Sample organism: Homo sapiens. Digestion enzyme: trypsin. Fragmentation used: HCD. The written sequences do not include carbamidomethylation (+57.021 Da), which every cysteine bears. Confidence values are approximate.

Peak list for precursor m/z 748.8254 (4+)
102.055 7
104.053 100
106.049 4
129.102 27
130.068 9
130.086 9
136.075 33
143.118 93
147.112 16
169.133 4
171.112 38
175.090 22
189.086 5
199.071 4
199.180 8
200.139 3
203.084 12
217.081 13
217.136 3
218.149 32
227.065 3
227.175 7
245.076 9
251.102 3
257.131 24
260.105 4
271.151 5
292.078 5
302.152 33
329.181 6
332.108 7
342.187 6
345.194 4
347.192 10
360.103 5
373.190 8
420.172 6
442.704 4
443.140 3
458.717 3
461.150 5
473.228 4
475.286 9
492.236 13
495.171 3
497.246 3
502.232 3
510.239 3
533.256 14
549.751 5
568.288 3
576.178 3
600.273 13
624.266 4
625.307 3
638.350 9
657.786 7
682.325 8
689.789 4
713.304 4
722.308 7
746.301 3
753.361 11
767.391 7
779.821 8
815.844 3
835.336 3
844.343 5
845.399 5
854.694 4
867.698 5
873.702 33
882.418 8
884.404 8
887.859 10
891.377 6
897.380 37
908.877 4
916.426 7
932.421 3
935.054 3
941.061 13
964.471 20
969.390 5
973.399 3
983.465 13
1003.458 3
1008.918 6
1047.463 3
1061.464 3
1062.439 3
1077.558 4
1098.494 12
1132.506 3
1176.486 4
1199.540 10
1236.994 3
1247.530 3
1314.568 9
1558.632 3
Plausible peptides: {"GLMAGGRPEGQYSEDEDTDTDEYKEAK with an M+1 precursor": 0.90}
Backbone bonds with an ion: 20 of 26; Protein's organism: Homo sapiens; Order not shown by the fragments: G1-L2, G6-Q11
Fragment ions:
147.112: y1 +K
218.149: y2 +A
347.192: y3 +E
475.286: y4 +K
638.350: y5 +Y
767.391: y6 +E
882.418: y7 +D
983.465: y8 +T
492.236: y8^2+
1098.494: y9 +D
549.751: y9^2+
1199.540: y10 +T
600.273: y10^2+
1314.568: y11 +D
657.786: y11^2+
722.308: y12^2+ +E
1558.632: y13 +D
779.821: y13^2+
844.343: y14^2+ +E
887.859: y15^2+ +S
969.390: y16^2+ +Y
854.694: y22^3+
873.702: y23^3+ +G
897.380: y24^3+ +A
941.061: y25^3+ +M
171.112: b2 +GL
302.152: b3 +M
373.190: b4 +A
129.102: y1-H2O
130.086: y1-NH3
200.139: y2-H2O
329.181: y3-H2O
713.304: y12-H2O^2+
835.336: y14-H2O^2+
143.118: a2
345.194: a4
175.090: int. MA-CO
189.086: int. SE-CO
199.071: int. SE-H2O
203.084: int. MA
217.081: int. SE
227.065: int. ED-H2O
245.076: int. ED
251.102: int. YS
260.105: int. MAG
271.151: int. GGR
332.108: int. SED
342.187: int. AGGR
360.103: int. DED
461.150: int. SEDE
495.171: int. YSED
102.055: immonium E
104.053: immonium M
136.075: immonium Y